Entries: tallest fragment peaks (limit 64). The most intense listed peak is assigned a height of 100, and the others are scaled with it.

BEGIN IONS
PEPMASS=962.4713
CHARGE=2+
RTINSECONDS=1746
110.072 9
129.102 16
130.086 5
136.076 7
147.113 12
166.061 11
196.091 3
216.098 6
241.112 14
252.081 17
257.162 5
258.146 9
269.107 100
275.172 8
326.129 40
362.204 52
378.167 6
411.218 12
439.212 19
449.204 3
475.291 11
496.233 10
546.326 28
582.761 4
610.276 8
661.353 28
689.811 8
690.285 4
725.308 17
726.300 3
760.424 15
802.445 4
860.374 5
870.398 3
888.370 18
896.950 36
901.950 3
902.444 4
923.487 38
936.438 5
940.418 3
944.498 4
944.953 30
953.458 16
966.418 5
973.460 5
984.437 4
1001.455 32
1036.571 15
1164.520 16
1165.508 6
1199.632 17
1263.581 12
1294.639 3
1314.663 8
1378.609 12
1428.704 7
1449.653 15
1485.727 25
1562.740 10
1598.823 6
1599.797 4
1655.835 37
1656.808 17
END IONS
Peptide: MHGLGNDYIYVDAISQK - very high, 99%
Modifications: none
Theoretical neutral mass: 1922.9196 Da
Mass error: +4.4 ppm
Protein: Diaminopimelate epimerase (dapF, Q6LYS1)
Protein's organism: Methanococcus maripaludis
Measured neutral mass: 1922.928 Da
Order not fixed by the main ion series: none
Matched peaks:
110.072 → imm H
129.102 → y1-H2O
130.086 → y1-NH3
136.076 → imm Y
147.113 → y1
216.098 → int SQ
241.112 → a2
257.162 → y2-H2O
258.146 → y2-NH3
269.107 → b2
275.172 → y2
326.129 → b3
362.204 → y3
378.167 → int YVD
411.218 → a4
439.212 → b4
449.204 → int YVDA
475.291 → y4
496.233 → b5
546.326 → y5
582.761 → b10++
610.276 → b6
661.353 → y6
689.811 → b12++
725.308 → b7
760.424 → y7
860.374 → a8
888.370 → b8
896.950 → y16++
923.487 → y8
953.458 → parent-H2O++
973.460 → a9
984.437 → b9-NH3
1001.455 → b9
1036.571 → y9
1164.520 → b10
1199.632 → y10
1263.581 → b11
1314.663 → y11
1378.609 → b12
1428.704 → y12
1449.653 → b13
1485.727 → y13
1562.740 → b14
1598.823 → y14
1655.835 → y15

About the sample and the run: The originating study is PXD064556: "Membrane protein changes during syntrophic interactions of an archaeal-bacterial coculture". The study covers Nitratidesulfovibrio vulgaris str. Hildenborough and Methanococcus maripaludis S2. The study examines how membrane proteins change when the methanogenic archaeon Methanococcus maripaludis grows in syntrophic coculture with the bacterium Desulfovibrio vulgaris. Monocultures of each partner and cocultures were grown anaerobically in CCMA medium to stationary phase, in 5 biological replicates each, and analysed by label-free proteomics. The sample: treatment: monoculture; material: whole cells; medium: CCMA medium, anaerobic, 37 °C; time: stationary phase. Proteolysis was carried out with trypsin. MS2 spectra: HCD, acquired on Orbitrap Exploris 480.